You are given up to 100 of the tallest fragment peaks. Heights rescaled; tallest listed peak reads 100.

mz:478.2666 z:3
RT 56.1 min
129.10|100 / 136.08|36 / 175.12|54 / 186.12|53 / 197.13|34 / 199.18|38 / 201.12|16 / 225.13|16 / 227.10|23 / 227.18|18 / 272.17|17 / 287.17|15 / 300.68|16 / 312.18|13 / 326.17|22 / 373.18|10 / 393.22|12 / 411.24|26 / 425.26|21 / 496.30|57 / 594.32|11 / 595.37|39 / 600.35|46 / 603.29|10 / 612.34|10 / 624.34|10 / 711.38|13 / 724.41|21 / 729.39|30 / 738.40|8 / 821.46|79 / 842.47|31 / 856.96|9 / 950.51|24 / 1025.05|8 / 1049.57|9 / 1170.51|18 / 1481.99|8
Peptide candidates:
* GKTPVEPEVAIHR - secure
Mass error: -3.8 ppm
Bonds covered: 11 of 12
Source protein: Small ribosomal subunit protein uS10 (RPS20, P60866)
Protein positions: 7-19
Observed mass: 1431.778 Da
Marked peaks:
y1 175.12
b2 186.12
int(PV) 197.13
int(EP) 227.10
b3 287.17
y2 312.18
int(PVE) 326.17
y7^2+ 411.24
y3 425.26
y4 496.30
b6-18 594.32
y5 595.37
b6 612.34
y11^2+ 624.34
y6 724.41
y7 821.46
y8 950.51
y9 1049.57

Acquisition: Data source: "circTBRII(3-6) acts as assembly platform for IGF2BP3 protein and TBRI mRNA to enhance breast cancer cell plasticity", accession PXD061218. The sample was taken from Homo sapiens. Experimental condition: strain: MDA-MB-231; material: cell lysate; extract: RNA pull-down with biotinylated antisense probe, on-bead tryptic digest. Proteolysis: trypsin. Tandem mass spectra were obtained on Orbitrap Exploris 480 by means of HCD fragmentation.